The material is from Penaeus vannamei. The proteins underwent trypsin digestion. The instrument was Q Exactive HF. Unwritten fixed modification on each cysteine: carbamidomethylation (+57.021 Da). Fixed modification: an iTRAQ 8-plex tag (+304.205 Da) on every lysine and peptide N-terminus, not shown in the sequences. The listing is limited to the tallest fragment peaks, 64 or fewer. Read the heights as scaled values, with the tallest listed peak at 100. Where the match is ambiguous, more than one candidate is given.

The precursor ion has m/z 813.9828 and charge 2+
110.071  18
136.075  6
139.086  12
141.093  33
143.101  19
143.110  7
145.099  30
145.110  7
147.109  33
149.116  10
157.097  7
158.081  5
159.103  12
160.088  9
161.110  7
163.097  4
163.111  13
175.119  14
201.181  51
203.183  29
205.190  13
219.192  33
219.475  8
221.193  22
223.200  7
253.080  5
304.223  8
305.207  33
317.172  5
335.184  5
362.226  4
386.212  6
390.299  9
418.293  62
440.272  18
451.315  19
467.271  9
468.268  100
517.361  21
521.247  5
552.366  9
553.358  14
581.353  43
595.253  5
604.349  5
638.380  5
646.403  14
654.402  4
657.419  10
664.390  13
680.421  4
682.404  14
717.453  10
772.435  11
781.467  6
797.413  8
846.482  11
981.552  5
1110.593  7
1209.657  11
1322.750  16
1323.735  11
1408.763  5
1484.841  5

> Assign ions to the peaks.
y1 451.315, y2 552.366, y3 680.421, y4 781.467, y6 981.552, y7 1110.593, y8 1209.657, b1 418.293, b2 517.361, b3 646.403, b5 846.482, a1 390.299

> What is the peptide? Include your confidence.
IVEAETQTK
ID confidence: 0.99
Runners-up: none close

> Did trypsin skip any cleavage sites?
No site was missed.

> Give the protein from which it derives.
Laminin subunit gamma-1 (C7M84_012048, A0A3R7NXU5), residues 1070 to 1078.